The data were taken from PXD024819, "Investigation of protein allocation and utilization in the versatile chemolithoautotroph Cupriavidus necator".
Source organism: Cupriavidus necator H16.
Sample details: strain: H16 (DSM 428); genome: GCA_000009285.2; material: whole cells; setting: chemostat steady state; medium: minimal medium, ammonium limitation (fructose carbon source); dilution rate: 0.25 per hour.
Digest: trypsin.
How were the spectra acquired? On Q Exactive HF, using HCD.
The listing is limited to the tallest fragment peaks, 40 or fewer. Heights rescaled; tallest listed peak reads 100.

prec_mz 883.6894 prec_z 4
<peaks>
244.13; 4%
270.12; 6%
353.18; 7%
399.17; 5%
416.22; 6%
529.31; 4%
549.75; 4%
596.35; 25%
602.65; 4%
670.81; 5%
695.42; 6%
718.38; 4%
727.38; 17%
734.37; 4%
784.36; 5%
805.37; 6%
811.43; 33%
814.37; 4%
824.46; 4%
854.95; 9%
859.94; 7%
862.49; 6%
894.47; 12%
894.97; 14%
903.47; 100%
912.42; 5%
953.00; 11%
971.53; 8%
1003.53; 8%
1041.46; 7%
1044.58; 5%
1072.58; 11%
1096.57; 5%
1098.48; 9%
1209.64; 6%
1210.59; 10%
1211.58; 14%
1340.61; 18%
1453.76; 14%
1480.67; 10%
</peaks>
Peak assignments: {"y5": 596.35, "y6 +V": 695.42, "y7 +E": 824.46, "y8 +F": 971.53, "y9 +T": 1072.58, "y10 +H": 1209.64, "y12 +PF": 1453.76, "y12²⁺": 727.38, "y14²⁺ +PA": 811.43, "y15²⁺ +S": 854.95, "y16²⁺ +P": 903.47, "y16³⁺": 602.65, "y17²⁺ +V": 953.00, "y18²⁺ +T": 1003.53, "y19²⁺ +W": 1096.57, "b7": 784.36, "b9 +GA": 912.42, "b10 +E": 1041.46, "b11 +G": 1098.48, "b11²⁺": 549.75, "b12 +L": 1211.58, "b13 +E": 1340.61, "b13²⁺": 670.81, "b15²⁺ +WT": 814.37, "y12-H2O²⁺": 718.38, "y16-H2O²⁺": 894.47, "b15-H2O²⁺": 805.37, "internal DK": 244.13, "internal PSPA": 353.18, "internal PWD": 399.17, "y16-H2O²⁺ M+1": 894.97}
Interpretation: AADKPWDGAEGLEWTVPSPAPFHTFEVPPQVR
Reliability: almost certain
PTMs: none; Formula: C164H235N41O47; Precursor mass error: +0.7 ppm; Explained intensity: 87%; Species: Cupriavidus necator